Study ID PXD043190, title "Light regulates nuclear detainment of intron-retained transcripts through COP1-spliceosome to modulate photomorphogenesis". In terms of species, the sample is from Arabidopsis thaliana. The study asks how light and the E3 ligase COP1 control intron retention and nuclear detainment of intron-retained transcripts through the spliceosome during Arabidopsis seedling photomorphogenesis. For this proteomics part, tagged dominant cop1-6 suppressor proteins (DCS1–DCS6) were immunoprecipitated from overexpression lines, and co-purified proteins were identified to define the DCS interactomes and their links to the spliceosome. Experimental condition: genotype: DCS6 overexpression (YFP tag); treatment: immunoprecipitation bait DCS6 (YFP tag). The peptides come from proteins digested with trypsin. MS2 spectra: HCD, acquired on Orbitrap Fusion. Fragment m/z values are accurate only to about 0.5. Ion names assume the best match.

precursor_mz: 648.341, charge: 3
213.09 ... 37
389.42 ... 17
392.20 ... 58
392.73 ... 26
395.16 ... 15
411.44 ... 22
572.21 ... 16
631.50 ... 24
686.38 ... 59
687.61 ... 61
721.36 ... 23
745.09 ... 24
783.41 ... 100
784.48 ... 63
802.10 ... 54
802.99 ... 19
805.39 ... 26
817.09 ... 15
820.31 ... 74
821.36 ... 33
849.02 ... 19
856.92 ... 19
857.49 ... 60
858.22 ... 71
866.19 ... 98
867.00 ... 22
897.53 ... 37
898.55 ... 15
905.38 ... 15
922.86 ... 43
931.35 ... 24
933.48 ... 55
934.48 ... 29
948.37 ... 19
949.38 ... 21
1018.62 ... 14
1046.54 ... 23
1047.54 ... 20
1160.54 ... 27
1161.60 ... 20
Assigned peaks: {"b2": 213.09, "y3": 389.42, "y7++": 392.20, "y6": 686.38, "y12++": 687.61, "y13++": 745.09, "y7": 783.41, "y7 isotope": 784.48, "y14++": 802.10, "b7": 820.31, "b7 isotope": 821.36, "y15-H2O++": 856.92, "y15++": 866.19, "y8": 897.53, "y8 isotope": 898.55, "y16++": 922.86, "b8": 933.48, "b8 isotope": 934.48, "b9": 1046.54, "b10": 1160.54, "b10 isotope": 1161.60}
Best candidate: VLQNDIDLLNPPAELEK with a sodium ion in place of a proton (+21.982 Da) (unlocalised)
Probability correct: 0.90
Observed mass: 1942.001 Da